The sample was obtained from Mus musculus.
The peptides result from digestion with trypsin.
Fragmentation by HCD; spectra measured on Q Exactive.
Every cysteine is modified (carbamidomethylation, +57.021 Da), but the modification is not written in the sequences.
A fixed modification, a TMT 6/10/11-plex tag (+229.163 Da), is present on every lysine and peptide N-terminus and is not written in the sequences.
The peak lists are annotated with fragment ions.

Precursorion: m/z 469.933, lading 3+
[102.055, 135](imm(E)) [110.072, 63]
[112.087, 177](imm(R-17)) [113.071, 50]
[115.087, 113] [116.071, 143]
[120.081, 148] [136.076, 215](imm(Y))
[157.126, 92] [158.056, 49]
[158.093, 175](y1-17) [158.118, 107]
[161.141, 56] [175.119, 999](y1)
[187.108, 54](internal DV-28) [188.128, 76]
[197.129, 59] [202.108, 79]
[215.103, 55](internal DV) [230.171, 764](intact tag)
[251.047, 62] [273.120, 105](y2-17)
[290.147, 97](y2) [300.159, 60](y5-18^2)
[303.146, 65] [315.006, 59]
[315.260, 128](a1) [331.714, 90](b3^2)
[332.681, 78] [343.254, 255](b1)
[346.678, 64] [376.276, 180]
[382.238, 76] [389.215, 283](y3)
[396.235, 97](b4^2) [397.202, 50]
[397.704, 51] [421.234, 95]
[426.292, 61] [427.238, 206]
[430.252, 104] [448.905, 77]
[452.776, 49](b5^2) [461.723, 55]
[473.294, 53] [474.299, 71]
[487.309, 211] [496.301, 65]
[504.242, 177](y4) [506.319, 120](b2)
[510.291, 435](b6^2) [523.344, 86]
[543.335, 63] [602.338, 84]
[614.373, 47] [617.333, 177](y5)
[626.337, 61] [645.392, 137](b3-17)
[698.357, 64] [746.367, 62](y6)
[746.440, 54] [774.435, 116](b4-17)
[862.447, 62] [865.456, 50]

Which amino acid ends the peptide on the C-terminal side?
Residue: arginine (R).

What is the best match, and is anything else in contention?
IYREIDVDR
Estimated probability: 99%